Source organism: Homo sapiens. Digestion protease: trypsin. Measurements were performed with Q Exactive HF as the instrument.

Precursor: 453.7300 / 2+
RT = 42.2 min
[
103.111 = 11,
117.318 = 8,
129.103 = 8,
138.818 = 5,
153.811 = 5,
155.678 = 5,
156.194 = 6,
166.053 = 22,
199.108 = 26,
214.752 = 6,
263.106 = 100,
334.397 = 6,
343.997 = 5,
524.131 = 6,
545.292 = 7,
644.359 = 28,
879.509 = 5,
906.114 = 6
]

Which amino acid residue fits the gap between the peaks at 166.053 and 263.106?
For a gap of 97.053, the match is proline (P), with residue mass 97.053.

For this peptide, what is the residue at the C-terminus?
Residue: methionine (M).

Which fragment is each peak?
166.053 [y1], 199.108 [y2-64], 263.106 [y2], 545.292 [b4], 644.359 [b5]

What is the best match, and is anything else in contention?
KWVMVPM(+15.99)
ID confidence: 0.98

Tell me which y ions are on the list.
y1 and y2.

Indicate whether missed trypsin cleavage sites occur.
The enzyme failed to cut after K1, giving a count of 1.

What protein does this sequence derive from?
Alpha-1-antichymotrypsin (SERPINA3, P01011), residues 237 to 243.